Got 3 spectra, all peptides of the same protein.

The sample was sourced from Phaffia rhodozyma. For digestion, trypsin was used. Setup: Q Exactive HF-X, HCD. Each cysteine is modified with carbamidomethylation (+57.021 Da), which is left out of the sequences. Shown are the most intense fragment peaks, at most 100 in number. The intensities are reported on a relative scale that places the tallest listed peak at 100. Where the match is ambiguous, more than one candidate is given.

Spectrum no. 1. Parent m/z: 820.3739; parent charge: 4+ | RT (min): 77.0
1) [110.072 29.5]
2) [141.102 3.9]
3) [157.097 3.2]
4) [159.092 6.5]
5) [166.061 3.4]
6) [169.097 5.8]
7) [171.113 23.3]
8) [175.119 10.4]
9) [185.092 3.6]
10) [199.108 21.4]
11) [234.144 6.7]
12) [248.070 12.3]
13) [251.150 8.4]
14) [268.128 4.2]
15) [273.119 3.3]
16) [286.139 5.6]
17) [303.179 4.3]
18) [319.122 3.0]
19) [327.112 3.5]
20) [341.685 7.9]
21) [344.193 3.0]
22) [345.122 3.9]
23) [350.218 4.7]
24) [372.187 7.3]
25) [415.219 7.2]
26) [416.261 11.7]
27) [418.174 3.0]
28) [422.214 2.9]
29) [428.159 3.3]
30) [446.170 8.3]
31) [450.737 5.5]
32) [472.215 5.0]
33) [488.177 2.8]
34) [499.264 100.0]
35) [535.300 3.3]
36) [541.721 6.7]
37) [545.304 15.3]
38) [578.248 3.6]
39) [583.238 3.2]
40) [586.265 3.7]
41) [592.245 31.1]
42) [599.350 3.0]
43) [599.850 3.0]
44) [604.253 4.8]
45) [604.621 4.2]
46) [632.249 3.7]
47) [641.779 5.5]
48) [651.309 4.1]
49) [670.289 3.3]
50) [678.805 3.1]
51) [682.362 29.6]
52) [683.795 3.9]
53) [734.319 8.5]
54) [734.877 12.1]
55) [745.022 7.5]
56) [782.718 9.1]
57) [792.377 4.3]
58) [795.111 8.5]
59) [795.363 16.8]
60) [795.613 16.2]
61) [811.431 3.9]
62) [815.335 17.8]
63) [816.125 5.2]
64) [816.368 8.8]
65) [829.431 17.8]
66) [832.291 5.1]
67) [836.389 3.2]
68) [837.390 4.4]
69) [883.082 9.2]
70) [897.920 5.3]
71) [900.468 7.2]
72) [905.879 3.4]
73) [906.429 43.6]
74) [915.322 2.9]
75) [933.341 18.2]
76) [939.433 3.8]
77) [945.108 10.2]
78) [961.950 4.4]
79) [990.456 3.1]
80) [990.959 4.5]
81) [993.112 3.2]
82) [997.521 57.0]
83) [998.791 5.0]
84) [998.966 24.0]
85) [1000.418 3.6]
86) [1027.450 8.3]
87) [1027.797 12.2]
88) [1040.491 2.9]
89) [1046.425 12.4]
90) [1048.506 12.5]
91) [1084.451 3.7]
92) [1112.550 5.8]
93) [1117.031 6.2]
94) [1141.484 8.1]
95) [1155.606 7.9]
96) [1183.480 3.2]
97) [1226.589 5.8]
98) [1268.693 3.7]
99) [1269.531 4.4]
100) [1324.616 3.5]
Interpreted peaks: 175.119 [y1 +R], 303.179 [y2 +Q], 416.261 [y3 +L], 545.304 [y4 +E], 682.362 [y5 +H], 341.685 [y5^2], 829.431 [y6 +F], 415.219 [y6^2], 900.468 [y7 +A], 450.737 [y7^2], 997.521 [y8 +P], 499.264 [y8^2], 1112.550 [y9 +D], 1226.589 [y10 +N], 792.377 [y12^2 +DK[GG]], 906.429 [y14^2 +PM], 604.621 [y14^3], 998.966 [y16^2 +GQ], 1048.506 [y17^2 +V], 1117.031 [y18^2 +H], 745.022 [y18^3], 782.718 [y19^3 +I], 883.082 [y22^3 +GED], 945.108 [y23^3 +W], 795.111 [y26^4 +PSC], 199.108 [b2 +TP], 286.139 [b3 +S], 446.170 [b4 +C], 632.249 [b5 +W], 933.341 [b8 +GED], 1046.425 [b9 +I], 1183.480 [b10 +H], 592.245 [b10^2], 641.779 [b11^2 +V], 670.289 [b12^2 +G], 734.319 [b13^2 +Q], 905.879 [b16^2 +PMD], 1141.484 [b19^2 +K[GG]ND], 897.920 [y14-NH3^2], 961.950 [y15-NH3^2], 990.456 [y16-NH3^2], 268.128 [b3-H2O], 428.159 [b4-H2O], 915.322 [b8-H2O], 583.238 [b10-H2O^2], 171.113 [a2], 418.174 [a4], 604.253 [a5], 816.125 [prec-NH3^4], 141.102 [int(PA-CO)], 157.097 [int(VG)], 169.097 [int(PA)], 185.092 [int(PS)], 248.070 [int(SC)], 251.150 [int(IH)], 327.112 [int(PSC-H2O)], 345.122 [int(PSC)], 350.218 [int(IHV)], 422.214 [int(HVGQ)], 472.215 [int(DK[GG]N)], 488.177 [int(WGED)], 586.265 [int(PMDK[GG])], 815.335 [int(PMDK[GG]ND)], 110.072 [immonium H], 159.092 [immonium W], 795.363 [y26^4 13C], 795.613 [y26^4 13C2], 816.368 [prec-NH3^4 13C], 990.959 [y16-NH3^2 13C]
Candidate sequences:
- TPSCWGEDIHVGQPMDK[GG]NDPAFHELQR: strong, 95%

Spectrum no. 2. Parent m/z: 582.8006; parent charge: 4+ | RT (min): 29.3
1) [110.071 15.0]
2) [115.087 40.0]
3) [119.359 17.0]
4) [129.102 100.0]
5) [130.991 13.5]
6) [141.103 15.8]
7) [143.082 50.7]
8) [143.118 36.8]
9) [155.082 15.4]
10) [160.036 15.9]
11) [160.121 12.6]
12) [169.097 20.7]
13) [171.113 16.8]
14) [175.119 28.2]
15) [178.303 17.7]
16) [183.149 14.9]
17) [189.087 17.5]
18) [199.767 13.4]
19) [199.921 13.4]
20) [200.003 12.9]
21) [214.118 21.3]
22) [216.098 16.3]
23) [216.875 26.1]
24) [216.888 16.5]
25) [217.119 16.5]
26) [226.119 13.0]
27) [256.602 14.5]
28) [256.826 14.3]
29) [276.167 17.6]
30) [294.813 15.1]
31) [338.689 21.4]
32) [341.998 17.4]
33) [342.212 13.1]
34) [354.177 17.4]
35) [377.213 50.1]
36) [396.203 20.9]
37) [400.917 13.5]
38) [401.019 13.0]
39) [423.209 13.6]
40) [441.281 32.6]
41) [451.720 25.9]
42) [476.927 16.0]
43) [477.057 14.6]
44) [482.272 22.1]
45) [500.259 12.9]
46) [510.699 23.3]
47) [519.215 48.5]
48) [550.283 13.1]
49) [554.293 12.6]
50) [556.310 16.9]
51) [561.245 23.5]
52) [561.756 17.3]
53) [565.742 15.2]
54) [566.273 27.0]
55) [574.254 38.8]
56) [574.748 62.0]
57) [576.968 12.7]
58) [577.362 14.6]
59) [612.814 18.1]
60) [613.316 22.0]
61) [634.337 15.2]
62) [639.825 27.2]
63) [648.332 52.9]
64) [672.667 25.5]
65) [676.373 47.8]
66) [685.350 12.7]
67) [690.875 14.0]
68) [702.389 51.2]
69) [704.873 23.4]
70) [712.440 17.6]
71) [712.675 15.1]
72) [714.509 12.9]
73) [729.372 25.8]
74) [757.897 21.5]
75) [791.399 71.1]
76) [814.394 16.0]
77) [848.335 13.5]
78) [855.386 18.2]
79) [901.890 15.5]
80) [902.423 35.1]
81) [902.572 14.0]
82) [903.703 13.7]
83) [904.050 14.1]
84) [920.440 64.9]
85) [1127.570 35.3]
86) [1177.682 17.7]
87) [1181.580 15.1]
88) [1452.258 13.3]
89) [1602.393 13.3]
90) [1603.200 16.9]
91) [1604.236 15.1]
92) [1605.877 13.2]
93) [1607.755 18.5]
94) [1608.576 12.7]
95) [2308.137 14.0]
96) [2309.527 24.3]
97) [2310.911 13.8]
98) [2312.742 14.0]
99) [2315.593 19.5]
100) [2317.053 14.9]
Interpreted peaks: 175.119 [y1 +R], 276.167 [y2 +T], 377.213 [y3 +T], 676.373 [y5 +GK[GG]], 338.689 [y5^2], 791.399 [y6 +D], 396.203 [y6^2], 920.440 [y7 +E], 757.897 [y14^2], 342.212 [b4], 441.281 [b5 +V], 556.310 [b6 +D], 685.350 [b7 +E], 814.394 [b8 +E], 500.259 [b10^2 +KG], 612.814 [b13^2 +PAG], 648.332 [b14^2 +A], 704.873 [b15^2 +I], 902.423 [y7-H2O], 451.720 [y7-H2O^2], 639.825 [b14-NH3^2], 214.118 [int(AAA)], 226.119 [int(GPA)], 613.316 [b13^2 13C]
Candidate sequences:
- KAAAVDEEKGPAGAIEDGK[GG]TTR: very strong, 99%

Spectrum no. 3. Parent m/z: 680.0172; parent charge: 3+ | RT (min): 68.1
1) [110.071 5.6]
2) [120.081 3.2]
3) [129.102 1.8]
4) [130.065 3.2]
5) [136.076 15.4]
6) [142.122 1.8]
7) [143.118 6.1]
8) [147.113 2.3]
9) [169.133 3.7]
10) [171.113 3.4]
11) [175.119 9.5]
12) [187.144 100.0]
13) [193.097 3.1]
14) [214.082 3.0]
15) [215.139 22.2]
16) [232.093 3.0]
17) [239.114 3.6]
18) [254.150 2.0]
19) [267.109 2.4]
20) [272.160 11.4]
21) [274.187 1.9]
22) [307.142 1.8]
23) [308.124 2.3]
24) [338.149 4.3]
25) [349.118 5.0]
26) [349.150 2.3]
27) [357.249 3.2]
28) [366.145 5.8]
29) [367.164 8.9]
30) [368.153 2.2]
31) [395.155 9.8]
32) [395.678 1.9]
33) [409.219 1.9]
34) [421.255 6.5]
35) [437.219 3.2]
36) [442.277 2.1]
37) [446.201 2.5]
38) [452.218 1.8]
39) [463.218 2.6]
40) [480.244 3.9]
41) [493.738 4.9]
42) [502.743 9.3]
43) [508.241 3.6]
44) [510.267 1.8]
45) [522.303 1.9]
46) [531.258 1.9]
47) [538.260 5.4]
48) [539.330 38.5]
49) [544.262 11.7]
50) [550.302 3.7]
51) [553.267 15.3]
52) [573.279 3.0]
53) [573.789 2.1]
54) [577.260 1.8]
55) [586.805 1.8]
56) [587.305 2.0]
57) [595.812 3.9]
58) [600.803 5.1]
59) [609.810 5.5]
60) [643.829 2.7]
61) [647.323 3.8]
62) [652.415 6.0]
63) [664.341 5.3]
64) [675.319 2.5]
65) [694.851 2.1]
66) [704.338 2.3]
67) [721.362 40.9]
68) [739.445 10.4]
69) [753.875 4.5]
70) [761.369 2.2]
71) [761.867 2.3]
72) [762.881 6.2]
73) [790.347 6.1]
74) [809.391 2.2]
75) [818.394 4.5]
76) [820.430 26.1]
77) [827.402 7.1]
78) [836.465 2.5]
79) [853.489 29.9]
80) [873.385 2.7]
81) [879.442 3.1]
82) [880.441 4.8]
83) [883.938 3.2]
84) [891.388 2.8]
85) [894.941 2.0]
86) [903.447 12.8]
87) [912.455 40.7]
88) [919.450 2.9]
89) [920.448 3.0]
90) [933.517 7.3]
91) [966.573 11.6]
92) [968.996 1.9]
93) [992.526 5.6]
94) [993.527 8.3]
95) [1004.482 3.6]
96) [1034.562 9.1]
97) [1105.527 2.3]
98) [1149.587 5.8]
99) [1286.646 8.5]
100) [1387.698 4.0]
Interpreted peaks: 175.119 [y1 +R], 274.187 [y2 +V], 421.255 [y3 +F], 550.302 [y4 +E], 664.341 [y5 +N], 721.362 [y6 +G], 820.430 [y7 +V], 933.517 [y8 +L], 1034.562 [y9 +T], 1149.587 [y10 +D], 1286.646 [y11 +H], 643.829 [y11^2], 1387.698 [y12 +T], 762.881 [y13^2 +H], 827.402 [y14^2 +E], 883.938 [y15^2 +I], 912.455 [y16^2 +G], 968.996 [y17^2 +L], 215.139 [b2 +TL], 272.160 [b3 +G], 1004.482 [b9], 502.743 [b9^2], 1105.527 [b10 +T], 553.267 [b10^2], 609.810 [b11^2 +L], 809.391 [b15^2], 704.338 [y6-NH3], 753.875 [y13-H2O^2], 818.394 [y14-H2O^2], 903.447 [y16-H2O^2], 254.150 [b3-H2O], 493.738 [b9-H2O^2], 544.262 [b10-H2O^2], 600.803 [b11-H2O^2], 187.144 [a2], 143.118 [int(LG-CO)], 171.113 [int(LG)], 239.114 [int(HT)], 267.109 [int(EH)], 368.153 [int(EHT)], 110.071 [immonium H], 120.081 [immonium F]
Candidate sequences:
- TLGIEHTHDTLVGNEFVR: very strong, 99%
Probably co-isolated: SSGYINSLPPAVR/2 at m/z 680.86, with 232.093 [b3], 395.155 [b4], 442.277 [y4], 508.241 [b5], 539.330 [y5], 652.415 [y6], 739.445 [y7], 853.489 [y8], 919.450 [b9], 966.573 [y9]

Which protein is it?
Abc transporter (A0A0F7SPL0).